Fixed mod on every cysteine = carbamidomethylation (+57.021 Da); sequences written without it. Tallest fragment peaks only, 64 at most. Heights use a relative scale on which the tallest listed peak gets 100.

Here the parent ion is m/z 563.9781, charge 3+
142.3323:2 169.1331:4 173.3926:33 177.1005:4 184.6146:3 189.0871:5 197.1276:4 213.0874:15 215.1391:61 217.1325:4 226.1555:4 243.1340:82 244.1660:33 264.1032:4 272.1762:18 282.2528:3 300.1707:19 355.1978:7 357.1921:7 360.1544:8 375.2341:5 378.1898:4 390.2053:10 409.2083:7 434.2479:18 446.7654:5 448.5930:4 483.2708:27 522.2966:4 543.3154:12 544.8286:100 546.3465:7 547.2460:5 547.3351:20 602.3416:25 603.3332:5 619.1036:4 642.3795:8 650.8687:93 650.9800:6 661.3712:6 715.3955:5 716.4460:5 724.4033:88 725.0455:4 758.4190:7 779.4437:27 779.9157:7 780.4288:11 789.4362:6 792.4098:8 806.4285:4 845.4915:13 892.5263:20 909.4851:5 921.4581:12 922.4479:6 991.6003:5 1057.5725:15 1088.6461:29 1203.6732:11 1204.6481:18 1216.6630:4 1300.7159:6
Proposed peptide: LEFPDPVIHVAVEPK (firm, 99%)
Formula: C80H124N18O22; Bonds covered: 10 of 14; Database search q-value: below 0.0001; Measured neutral mass: 1688.912 Da
Identified fragments: 169.1331 int PV-CO, 197.1276 int PV, 213.0874 int PD, 215.1391 a2, 226.1555 y2-H2O, 243.1340 b2, 244.1660 y2, 355.1978 y3-H2O, 360.1544 int FPD, 390.2053 b3, 409.2083 int PDPV, 434.2479 y12³⁺, 446.7654 y8²⁺, 483.2708 y13³⁺, 522.2966 int PDPVI, 543.3154 y5, 544.8286 y10²⁺, 602.3416 y11²⁺, 642.3795 y6, 650.8687 y12²⁺, 715.3955 y13-H2O²⁺, 724.4033 y13²⁺, 779.4437 y7, 779.9157 y14-H2O²⁺, 892.5263 y8, 991.6003 y9, 1088.6461 y10, 1203.6732 y11, 1300.7159 y12

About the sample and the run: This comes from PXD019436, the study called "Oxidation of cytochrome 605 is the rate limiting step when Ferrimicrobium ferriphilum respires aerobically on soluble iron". The sample analysed here came from Ferrimicrobium acidiphilum DSM 19497. The peptides result from digestion with trypsin. Instrument used: Orbitrap Fusion. Fragmentation used: HCD.